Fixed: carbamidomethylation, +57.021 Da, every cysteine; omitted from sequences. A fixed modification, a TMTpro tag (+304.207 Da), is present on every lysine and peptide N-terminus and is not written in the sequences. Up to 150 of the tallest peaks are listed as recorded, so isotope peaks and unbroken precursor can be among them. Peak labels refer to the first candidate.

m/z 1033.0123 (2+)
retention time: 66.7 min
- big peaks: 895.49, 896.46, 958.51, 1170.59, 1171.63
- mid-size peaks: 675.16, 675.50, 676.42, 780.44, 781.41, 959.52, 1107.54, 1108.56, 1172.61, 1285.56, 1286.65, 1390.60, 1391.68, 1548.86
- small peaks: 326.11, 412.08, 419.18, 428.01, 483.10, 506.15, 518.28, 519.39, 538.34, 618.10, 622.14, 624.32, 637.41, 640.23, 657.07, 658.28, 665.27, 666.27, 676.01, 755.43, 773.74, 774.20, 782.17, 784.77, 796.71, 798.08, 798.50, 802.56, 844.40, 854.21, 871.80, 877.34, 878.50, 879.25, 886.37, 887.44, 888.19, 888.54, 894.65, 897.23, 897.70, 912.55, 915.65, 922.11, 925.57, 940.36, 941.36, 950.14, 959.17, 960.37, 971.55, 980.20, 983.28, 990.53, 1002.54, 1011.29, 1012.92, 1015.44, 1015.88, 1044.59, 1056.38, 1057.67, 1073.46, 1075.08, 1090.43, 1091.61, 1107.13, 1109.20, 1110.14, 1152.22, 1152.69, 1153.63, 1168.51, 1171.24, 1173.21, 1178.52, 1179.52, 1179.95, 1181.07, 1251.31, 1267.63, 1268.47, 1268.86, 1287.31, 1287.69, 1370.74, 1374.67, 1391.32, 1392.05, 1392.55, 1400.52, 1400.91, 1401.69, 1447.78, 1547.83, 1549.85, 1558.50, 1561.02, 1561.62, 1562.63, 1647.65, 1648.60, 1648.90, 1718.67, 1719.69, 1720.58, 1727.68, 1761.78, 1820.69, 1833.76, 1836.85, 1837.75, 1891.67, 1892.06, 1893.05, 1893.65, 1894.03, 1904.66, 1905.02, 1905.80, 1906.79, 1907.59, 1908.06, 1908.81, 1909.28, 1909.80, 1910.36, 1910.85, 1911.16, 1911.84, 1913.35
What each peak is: 675.50 is y7, 887.44 is y9, 958.51 is y10, 1170.59 is y12, 1285.56 is y13, 419.18 is b1, 665.27 is b3, 780.44 is b4, 895.49 is b5, 1107.54 is b7, 1178.52 is b8, 1390.60 is b10, 1647.65 is b13, 1153.63 is y12-17, 1267.63 is y13-18, 878.50 is b5-17, 666.27 is b3 isotope, 781.41 is b4 isotope, 1108.56 is b7 isotope, 1179.52 is b8 isotope, 1648.60 is b13 isotope
Potential peptides:
1. NVFDDPDAPDGLSATAR 0.99
Modified residues: only the fixed ones; Chemical formula: C82[13C]7H138N22[15N]2O32; Theoretical neutral mass: 2064.0085 Da; Precursor mass error: +0.8 ppm; Explained intensity: 45%; Bonds covered: 8 of 16; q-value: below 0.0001; Protein: Glutamine synthetase family protein (KY5_2596, A0A291Q867); Position in protein: 281-297

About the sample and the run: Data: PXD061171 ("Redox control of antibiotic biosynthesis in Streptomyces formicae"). Organism: Streptomyces formicae. Conditions of this sample: material: whole-cell biomass; medium: SFM agar; time: 5 days growth. Proteolytic enzyme: trypsin. MS instrument: Orbitrap Eclipse | fragmentation: CID. Fragment tolerance: 0.5 m/z.